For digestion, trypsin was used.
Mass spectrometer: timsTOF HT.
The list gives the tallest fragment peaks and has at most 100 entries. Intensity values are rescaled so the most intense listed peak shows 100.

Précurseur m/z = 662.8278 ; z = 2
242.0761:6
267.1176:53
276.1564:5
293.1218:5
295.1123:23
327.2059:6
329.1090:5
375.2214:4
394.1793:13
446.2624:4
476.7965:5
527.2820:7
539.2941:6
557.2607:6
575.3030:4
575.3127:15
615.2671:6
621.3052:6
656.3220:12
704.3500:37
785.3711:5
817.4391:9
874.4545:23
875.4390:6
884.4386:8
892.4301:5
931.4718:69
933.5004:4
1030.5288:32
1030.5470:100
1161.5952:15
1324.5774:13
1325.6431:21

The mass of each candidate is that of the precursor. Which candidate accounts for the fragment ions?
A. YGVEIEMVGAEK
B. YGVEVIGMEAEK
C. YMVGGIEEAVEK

C, that is, YMVGGIEEAVEK. Ion matches (b and y): 2 for A, 2 for B and 13 for C.

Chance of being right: 0.99
Labelled peaks: a(2) = 267.1176; y(2) = 276.1564; b(2) = 295.1123; internal VGGI = 327.2059; y(3) = 375.2214; b(3) = 394.1793; y(4) = 446.2624; y(5) = 575.3030; b(6) = 621.3052; y(6) = 704.3500; y(7) = 817.4391; y(8) = 874.4545; y(9) = 931.4718; y(10) = 1030.5470; y(11) = 1161.5952